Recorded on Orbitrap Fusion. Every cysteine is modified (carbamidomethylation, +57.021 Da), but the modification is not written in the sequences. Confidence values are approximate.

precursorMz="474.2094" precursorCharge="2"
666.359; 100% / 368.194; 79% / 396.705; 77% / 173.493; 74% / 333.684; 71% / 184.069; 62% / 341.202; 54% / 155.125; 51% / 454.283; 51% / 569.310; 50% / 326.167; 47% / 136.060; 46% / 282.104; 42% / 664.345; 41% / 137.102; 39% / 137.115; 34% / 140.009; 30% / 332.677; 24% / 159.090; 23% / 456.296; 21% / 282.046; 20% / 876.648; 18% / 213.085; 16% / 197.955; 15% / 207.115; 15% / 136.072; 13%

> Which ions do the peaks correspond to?
155.125	y1
341.202	y2
454.283	y3
569.310	y4
666.359	y5
333.684	y5^2
282.046	b3
137.115	y1-H2O
368.194	y6-H3PO4^2
396.705	y7-H3PO4^2
184.069	b3-H3PO4
213.085	internal-PD
326.167	internal-PDL
159.090	immonium W

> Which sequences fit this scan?
GGS[+79.9663]PDLWK[+8.0142]
Conf.: very high
Runners-up: none close

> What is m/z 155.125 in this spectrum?
The annotation at m/z 155.125 is y1, which stands for the last residue (K), charge 1+.